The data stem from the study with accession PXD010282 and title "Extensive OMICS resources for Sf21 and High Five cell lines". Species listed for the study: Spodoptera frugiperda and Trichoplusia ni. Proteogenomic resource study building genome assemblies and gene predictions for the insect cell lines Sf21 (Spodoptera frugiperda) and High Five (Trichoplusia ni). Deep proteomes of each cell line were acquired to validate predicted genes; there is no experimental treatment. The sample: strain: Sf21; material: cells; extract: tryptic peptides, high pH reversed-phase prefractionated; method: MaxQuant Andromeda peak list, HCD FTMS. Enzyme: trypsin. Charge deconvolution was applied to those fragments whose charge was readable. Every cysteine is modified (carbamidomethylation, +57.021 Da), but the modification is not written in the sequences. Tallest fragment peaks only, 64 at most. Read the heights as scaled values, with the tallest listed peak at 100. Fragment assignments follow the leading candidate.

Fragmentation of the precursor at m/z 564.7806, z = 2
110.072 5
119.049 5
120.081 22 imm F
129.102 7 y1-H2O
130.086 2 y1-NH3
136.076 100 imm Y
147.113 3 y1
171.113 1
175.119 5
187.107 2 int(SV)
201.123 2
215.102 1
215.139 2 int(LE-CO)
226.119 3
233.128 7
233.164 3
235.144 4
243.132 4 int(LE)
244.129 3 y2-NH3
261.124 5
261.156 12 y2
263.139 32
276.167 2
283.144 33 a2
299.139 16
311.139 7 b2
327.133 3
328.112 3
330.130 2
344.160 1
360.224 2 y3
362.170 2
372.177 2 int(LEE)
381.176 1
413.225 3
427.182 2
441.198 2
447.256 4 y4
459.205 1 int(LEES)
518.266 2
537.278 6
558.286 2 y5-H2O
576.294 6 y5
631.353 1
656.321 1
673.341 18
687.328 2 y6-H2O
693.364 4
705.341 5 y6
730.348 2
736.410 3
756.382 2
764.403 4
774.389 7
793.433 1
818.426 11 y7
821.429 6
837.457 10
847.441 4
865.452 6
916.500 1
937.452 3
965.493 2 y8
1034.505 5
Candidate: YFLEESVNK - very strong
Mods: none; Formula: C52H77N11O17; Calculated mass: 1127.5499 Da; Precursor error: -2.9 ppm; Bond coverage: 8 of 8; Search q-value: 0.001; Measured neutral mass: 1127.547 Da; Residues the ladder does not order: none